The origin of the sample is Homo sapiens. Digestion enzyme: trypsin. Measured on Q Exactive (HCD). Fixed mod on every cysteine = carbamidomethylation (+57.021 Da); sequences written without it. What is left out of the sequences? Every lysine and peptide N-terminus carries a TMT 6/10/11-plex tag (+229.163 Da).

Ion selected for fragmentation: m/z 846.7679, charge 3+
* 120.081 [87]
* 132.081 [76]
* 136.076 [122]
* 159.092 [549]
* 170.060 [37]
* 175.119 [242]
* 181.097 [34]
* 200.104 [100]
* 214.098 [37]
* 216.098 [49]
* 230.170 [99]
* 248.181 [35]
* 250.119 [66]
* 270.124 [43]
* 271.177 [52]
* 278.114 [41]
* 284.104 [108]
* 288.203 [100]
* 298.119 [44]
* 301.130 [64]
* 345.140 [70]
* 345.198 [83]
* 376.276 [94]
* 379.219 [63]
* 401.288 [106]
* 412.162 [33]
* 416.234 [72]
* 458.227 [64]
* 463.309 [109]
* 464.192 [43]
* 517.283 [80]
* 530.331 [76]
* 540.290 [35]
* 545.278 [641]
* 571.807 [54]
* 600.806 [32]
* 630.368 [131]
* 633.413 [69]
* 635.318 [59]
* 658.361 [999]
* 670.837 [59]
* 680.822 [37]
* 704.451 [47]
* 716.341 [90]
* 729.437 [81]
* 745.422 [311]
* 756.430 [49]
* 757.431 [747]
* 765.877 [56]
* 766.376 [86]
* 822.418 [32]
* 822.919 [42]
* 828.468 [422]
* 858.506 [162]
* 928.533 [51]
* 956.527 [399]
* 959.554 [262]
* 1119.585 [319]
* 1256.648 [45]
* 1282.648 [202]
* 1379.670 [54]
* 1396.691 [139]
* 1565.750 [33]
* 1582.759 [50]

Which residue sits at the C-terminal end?
Arginine, written R.

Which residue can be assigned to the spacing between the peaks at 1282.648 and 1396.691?
The spacing comes out at 114.043. That corresponds to asparagine (N), residue mass 114.043.

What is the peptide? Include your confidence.
1. DAELVAQWNYCTLSQEILR [99%]

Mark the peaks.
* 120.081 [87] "n/a"
* 132.081 [76] "n/a"
* 136.076 [122] "imm. Y"
* 159.092 [549] "imm. W"
* 170.060 [37] "n/a"
* 175.119 [242] "y1"
* 181.097 [34] "n/a"
* 200.104 [100] "int(AQ)"
* 214.098 [37] "n/a"
* 216.098 [49] "int(SQ)"
* 230.170 [99] "whole tag"
* 248.181 [35] "n/a"
* 250.119 [66] "int(NY-CO)"
* 270.124 [43] "n/a"
* 271.177 [52] "y2-NH3"
* 278.114 [41] "int(NY)"
* 284.104 [108] "n/a"
* 288.203 [100] "y2"
* 298.119 [44] "n/a"
* 301.130 [64] "int(WN)"
* 345.140 [70] "int(SQE)"
* 345.198 [83] "b1"
* 376.276 [94] "n/a"
* 379.219 [63] "n/a"
* 401.288 [106] "y3"
* 412.162 [33] "n/a"
* 416.234 [72] "b2"
* 458.227 [64] "int(LSQE)"
* 463.309 [109] "n/a"
* 464.192 [43] "int(WNY)"
* 517.283 [80] "a3"
* 530.331 [76] "y4"
* 540.290 [35] "n/a"
* 545.278 [641] "b3"
* 571.807 [54] "n/a"
* 600.806 [32] "n/a"
* 630.368 [131] "a4"
* 633.413 [69] "n/a"
* 635.318 [59] "n/a"
* 658.361 [999] "b4"
* 670.837 [59] "n/a"
* 680.822 [37] "n/a"
* 704.451 [47] "n/a"
* 716.341 [90] "n/a"
* 729.437 [81] "a5"
* 745.422 [311] "y6"
* 756.430 [49] "n/a"
* 757.431 [747] "b5"
* 765.877 [56] "n/a"
* 766.376 [86] "n/a"
* 822.418 [32] "n/a"
* 822.919 [42] "n/a"
* 828.468 [422] "b6"
* 858.506 [162] "y7"
* 928.533 [51] "a7"
* 956.527 [399] "b7"
* 959.554 [262] "y8"
* 1119.585 [319] "y9"
* 1256.648 [45] "b9"
* 1282.648 [202] "y10"
* 1379.670 [54] "y11-NH3"
* 1396.691 [139] "y11"
* 1565.750 [33] "y12-NH3"
* 1582.759 [50] "y12"

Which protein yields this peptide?
Replication termination factor 2 (RTF2, Q9BY42), residues 27 to 45.

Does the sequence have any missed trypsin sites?
No.

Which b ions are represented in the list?
b1, b2, b3, b4, b5, b6, b7 and b9.